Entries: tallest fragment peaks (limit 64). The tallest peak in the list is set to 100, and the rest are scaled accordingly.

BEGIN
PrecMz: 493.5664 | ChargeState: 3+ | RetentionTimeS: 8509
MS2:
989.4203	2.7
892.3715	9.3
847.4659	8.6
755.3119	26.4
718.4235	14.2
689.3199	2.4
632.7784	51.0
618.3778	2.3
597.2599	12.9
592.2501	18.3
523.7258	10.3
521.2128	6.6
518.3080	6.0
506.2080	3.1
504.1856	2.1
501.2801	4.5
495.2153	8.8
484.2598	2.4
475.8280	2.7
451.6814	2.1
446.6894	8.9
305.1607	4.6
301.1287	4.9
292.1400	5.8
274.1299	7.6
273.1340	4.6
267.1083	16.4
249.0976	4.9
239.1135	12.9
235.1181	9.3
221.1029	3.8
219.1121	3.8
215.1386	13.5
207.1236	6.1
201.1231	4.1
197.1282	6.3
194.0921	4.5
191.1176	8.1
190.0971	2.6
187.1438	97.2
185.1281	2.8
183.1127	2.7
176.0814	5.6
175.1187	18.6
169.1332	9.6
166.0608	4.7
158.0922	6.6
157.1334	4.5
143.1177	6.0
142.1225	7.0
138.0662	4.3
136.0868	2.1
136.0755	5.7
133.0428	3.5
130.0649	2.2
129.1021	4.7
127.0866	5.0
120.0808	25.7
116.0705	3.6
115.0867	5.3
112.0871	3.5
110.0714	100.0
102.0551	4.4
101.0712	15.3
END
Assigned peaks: {"175.1187": "y1 +R", "521.2128": "y4 +GC(+57.02)E", "592.2501": "y5 +A", "755.3119": "y6 +Y", "892.3715": "y7 +H", "446.6894": "y7(2+)", "989.4203": "y8 +P", "495.2153": "y8(2+)", "523.7258": "y9(2+) +G", "597.2599": "y10(2+) +F", "632.7784": "y11(2+) +A", "689.3199": "y12(2+) +I", "215.1386": "b2 +TI", "158.0922": "y1-17", "504.1856": "y4-17", "197.1282": "b2-18", "187.1438": "a2", "157.1334": "internal IA-28", "185.1281": "internal IA", "191.1176": "internal AF-28", "207.1236": "internal PH-28", "219.1121": "internal AF", "235.1181": "internal PH", "273.1340": "internal HY-28", "292.1400": "internal GPH", "301.1287": "internal HY", "102.0551": "imm(E)", "110.0714": "imm(H)", "112.0871": "imm(R-17)", "120.0808": "imm(F)", "133.0428": "imm(C(cam))", "136.0755": "imm(Y)"}
Interpretation: TIAFGPHYAGC(+57.02)ER
Reliability: 0.99
Chemical formula: C65H95N19O19S
Matched intensity: 73%
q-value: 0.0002
Protein: Papilin (Bma-mig-6, A0A4E9FM26)
Measured neutral mass: 1477.677 Da

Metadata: Species: Brugia malayi. Sample details: material: whole worms; time: adult male; treatment: PNGase F deglycosylation in 18O water; extract: total tryptic peptides (no enrichment). The proteins had been digested by trypsin. Spectrometer: Q Exactive.